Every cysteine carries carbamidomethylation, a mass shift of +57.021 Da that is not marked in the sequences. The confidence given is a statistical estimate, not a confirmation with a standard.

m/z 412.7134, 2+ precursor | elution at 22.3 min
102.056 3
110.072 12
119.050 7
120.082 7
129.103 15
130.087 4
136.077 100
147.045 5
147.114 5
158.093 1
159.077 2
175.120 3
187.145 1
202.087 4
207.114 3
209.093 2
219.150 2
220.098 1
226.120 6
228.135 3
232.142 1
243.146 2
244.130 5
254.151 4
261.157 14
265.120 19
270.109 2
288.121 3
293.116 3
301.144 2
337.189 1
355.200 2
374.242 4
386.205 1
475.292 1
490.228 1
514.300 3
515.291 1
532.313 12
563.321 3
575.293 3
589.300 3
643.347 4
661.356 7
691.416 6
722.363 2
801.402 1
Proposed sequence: YEGTLNK
Conf.: near certain, 99%
Alternatives: none in contention
Elemental formula: C36H57N9O13
Matched intensity: 71%
Cleavages seen: 6 of 6
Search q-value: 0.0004
Assignments:
102.056 3 imm. E
110.072 12 ?
119.050 7 ?
120.082 7 ?
129.103 15 y1-H2O
130.087 4 y1-NH3
136.077 100 imm. Y
147.045 5 ?
147.114 5 y1
158.093 1 ?
159.077 2 GT internal
175.120 3 ?
187.145 1 ?
202.087 4 ?
207.114 3 ?
209.093 2 ?
219.150 2 ?
220.098 1 ?
226.120 6 ?
228.135 3 LN internal
232.142 1 ?
243.146 2 y2-H2O
244.130 5 y2-NH3
254.151 4 ?
261.157 14 y2
265.120 19 a2
270.109 2 EGT-H2O internal
288.121 3 EGT internal
293.116 3 b2
301.144 2 ?
337.189 1 ?
355.200 2 ?
374.242 4 y3
386.205 1 GTLN internal
475.292 1 y4
490.228 1 ?
514.300 3 y5-H2O
515.291 1 ?
532.313 12 y5
563.321 3 ?
575.293 3 ?
589.300 3 ?
643.347 4 y6-H2O
661.356 7 y6
691.416 6 ?
722.363 2 ?
801.402 1 ?

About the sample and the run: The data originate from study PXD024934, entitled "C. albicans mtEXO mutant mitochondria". The sample comes from Candida albicans. Sample conditions: material: isolated mitochondria; extract: FASP trypsin digest. Digested with trypsin. For these measurements the instrument was LTQ Orbitrap Elite and fragmentation was done by HCD.